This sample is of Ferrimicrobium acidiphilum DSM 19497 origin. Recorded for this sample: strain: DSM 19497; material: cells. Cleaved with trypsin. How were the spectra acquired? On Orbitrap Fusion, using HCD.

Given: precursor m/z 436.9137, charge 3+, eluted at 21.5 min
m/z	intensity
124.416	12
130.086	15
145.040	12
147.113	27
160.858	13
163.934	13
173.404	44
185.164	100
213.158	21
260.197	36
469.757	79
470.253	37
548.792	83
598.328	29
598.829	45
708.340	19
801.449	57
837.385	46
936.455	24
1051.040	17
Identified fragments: 147.113 y_1 +K; 260.197 y_2 +I; 801.449 y_7; 469.757 y_8++ +H; 548.792 y_10++ +SA; 598.328 y_11++ +V; 213.158 b_2 +LV; 130.086 y_1-NH3; 185.164 a_2
Possible peptides:
  LVSAHNANLEIK	0.99
Molecular formula: C57H97N17O18; Calculated mass: 1307.7197 Da; Bond coverage: 6 of 11; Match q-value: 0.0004; Protein match: Glutamine synthetase (glnA1, A0A0D8FVU3); Protein positions: 339-350; Taxon: Ferrimicrobium acidiphilum; Residues the ladder does not order: S3-A4, N6-E10